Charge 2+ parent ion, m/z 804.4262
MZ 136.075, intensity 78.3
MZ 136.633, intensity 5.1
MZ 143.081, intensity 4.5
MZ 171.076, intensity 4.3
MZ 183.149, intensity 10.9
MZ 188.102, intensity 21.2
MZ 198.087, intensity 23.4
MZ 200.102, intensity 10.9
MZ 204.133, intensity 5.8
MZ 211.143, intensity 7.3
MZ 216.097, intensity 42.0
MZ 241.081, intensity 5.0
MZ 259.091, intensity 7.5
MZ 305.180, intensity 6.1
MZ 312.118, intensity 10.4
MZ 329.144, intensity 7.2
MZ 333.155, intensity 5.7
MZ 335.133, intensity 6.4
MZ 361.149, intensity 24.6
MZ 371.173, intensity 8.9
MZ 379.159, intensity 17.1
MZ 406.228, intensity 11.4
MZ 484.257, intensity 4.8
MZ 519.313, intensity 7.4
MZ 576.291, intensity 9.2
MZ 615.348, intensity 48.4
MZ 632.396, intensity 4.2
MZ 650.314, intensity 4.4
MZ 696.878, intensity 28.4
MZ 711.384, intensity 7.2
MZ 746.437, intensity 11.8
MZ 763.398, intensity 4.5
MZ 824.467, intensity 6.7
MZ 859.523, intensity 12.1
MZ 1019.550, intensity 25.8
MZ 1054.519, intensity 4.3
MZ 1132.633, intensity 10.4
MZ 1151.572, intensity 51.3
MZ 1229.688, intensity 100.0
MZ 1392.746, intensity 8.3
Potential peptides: {"NTYPLC(+57.02)INLLTTGK": "secure"}
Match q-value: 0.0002; Species: Marchantia polymorpha
Peak annotations:
1229.688 y11
136.075 Imm-Y
615.348 y11^2+
216.097 b2
696.878 y12^2+
1019.550 y9
361.149 b3-18
198.087 b2-18
188.102 a2
379.159 b3
859.523 y8
746.437 y7
406.228 y4
183.149 internal PL-28
1132.633 y10
371.173 internal PLC(+57.02)
1392.746 y12
519.313 y5
211.143 internal PL
711.384 internal PLC(+57.02)INL
305.180 y3
204.133 y2
484.257 internal PLC(+57.02)I
632.396 y6
Probable second peptide in the scan: EEAQPGSFLADVMSK, 2+, precursor 804.88. Ions: b2 259.091, y6 650.314, y7 763.398, y10 1054.519, y11 1151.572

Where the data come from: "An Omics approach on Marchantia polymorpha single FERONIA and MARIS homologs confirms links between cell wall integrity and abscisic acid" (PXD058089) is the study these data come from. Sampled organism(s): Marchantia polymorpha. Experimental condition: run type: fraction series; material: thallus with rhizoids; pooled conditions: Tak-1, Tak-2, Mpfer-1, Mpmri-1; extract: strong cation exchange fractionation; fraction: SCX fraction 6. The proteins were cleaved with trypsin. The fragmentation method was HCD, and the measurements were made on Q Exactive Plus.